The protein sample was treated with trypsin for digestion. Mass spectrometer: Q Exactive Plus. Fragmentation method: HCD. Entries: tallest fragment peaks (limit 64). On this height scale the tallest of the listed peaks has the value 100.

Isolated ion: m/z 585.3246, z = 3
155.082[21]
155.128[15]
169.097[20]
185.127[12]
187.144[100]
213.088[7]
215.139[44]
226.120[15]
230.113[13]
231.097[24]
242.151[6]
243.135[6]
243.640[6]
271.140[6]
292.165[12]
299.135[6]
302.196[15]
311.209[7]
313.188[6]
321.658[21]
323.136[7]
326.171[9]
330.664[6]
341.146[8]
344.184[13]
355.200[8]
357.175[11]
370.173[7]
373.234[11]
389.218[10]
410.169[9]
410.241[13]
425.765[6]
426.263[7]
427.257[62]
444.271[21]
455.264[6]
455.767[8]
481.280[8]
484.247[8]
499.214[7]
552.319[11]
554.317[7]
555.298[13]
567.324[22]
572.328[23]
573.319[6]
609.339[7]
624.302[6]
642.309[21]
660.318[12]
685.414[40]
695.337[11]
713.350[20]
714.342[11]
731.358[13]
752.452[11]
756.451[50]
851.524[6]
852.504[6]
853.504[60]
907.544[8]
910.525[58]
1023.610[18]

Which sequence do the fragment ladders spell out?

The neutral mass calculated from the precursor m/z 585.3246 and charge 3+ is 1752.952 Da.

y-ion series, C-terminus onward, starting at 19.018 (water plus a proton):
y1 155.128: +136.110 = K(+8.01)
y2 302.196: +147.068 = F
y3 373.234: +71.038 = A
y4 444.271: +71.037 = A
y5 572.328: +128.057 = Q
y6 685.414: +113.086 = L/I
y7 756.451: +71.037 = A
y8 853.504: +97.053 = P
y9 910.525: +57.021 = G
y10 1023.610: +113.085 = L/I
MH+ minus the last y ion: 730.35 = an unread stretch

Reading the b ions from the N-terminus, with a proton (1.007) as the start:
b2 215.139: +214.132 = a gap that fits L/I + T (order open)
b3 344.184: +129.045 = E
b? 660.318: +316.134 = an unread stretch
b? 731.358: +71.040 = A

Reading, N- to C-terminus: [214.132 Da]E[316.134 Da]ALGPALQAAFK(+8) (unresolved stretches are given as masses). Mass does not tell L from I, so L stands for either.

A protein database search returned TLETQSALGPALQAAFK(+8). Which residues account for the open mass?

Gap 214.132 -> TL (214.132)
Gap 316.134 -> TQS (316.138)
The whole peptide comes to 1752.950 Da, against 1752.952 measured.

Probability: 99%
Marked peaks:
155.082  internal GP
155.128  y1
169.097  internal PA
185.127  internal AL
187.144  a2
213.088  internal ET-H2O
215.139  b2
226.120  internal GPA
230.113  internal TQ
231.097  internal ET
242.151  internal LQ
243.135  internal LE
271.140  internal QAA
302.196  y2
313.188  internal ALQ
326.171  b3-H2O
344.184  b3
373.234  y3
410.241  internal PALQ
426.263  y4-H2O
427.257  y8^2
444.271  y4
455.767  y9^2
481.280  internal PALQA
552.319  internal PALQAA
555.298  y5-NH3
572.328  y5
642.309  b6-H2O
660.318  b6
685.414  y6
713.350  b7-H2O
731.358  b7
756.451  y7
853.504  y8
910.525  y9
1023.610  y10